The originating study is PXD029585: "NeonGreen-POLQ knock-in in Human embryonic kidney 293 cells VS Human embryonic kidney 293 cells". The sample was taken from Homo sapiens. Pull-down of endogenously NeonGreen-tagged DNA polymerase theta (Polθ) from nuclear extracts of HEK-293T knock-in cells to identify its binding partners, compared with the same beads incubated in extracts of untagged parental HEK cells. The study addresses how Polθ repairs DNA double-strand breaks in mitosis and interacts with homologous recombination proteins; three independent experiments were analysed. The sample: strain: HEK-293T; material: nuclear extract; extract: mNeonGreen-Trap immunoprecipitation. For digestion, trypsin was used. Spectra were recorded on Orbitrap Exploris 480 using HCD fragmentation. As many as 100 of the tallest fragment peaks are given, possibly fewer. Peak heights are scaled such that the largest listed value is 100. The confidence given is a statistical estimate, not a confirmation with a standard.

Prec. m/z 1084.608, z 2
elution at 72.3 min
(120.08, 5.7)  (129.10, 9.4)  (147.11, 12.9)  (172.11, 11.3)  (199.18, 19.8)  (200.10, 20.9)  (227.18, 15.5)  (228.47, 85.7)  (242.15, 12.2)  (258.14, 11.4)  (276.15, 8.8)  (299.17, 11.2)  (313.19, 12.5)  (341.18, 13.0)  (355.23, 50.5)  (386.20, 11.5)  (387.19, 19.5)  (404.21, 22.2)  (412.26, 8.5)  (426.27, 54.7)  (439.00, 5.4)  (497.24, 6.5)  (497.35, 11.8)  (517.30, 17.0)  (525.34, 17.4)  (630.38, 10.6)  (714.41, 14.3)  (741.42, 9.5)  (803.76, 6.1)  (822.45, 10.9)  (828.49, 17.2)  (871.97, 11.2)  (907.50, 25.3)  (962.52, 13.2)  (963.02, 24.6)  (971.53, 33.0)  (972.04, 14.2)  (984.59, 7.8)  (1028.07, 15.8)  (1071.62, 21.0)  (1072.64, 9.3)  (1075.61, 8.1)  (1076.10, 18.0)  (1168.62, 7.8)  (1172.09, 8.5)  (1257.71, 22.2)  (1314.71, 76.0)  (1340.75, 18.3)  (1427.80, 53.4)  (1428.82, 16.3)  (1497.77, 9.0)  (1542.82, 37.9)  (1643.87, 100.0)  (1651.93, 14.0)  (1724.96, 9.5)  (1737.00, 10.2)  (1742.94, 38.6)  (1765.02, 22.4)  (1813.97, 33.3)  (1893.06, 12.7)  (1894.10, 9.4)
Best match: LLQAVTDLGWSRPTLIQEK
Assignment confidence: 99%
Also possible: none close
Chemical formula: C98H162N26O29 | Calculated monoisotopic mass: 2167.2001 Da | Bond coverage: 17 of 18 | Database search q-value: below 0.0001 | Source protein: Probable ATP-dependent RNA helicase DDX56 (DDX56, Q9NY93) | Precursor neutral mass: 2167.201 Da
What each peak is: 129.10 [y1-H2O+], 147.11 [y1+], 172.11 [QA-CO internal], 199.18 [a2+], 200.10 [QA internal], 227.18 [b2+], 242.15 [LQ internal], 258.14 [y2-H2O+], 276.15 [y2+], 299.17 [QAV internal], 313.19 [LQA internal], 355.23 [b3+], 386.20 [y3-H2O+], 387.19 [y3-NH3+], 404.21 [y3+], 412.26 [LQAV internal], 426.27 [b4+], 497.35 [a5+], 517.30 [y4+], 525.34 [b5+], 630.38 [y5+], 714.41 [y12++], 741.42 [b7+], 822.45 [y14++], 828.49 [y7+], 871.97 [y15++], 907.50 [y16++], 962.52 [y17-H2O++], 963.02 [y17-NH3++], 971.53 [y17++], 984.59 [y8+], 1028.07 [y18++], 1071.62 [y9+], 1075.61 [precursor-H2O++], 1076.10 [precursor-NH3++], 1257.71 [y10+], 1314.71 [y11+], 1340.75 [b12+], 1427.80 [y12+], 1542.82 [y13+], 1643.87 [y14+], 1651.93 [b15+], 1724.96 [y15-H2O+], 1737.00 [a16+], 1742.94 [y15+], 1765.02 [b16+], 1813.97 [y16+], 1893.06 [b17+]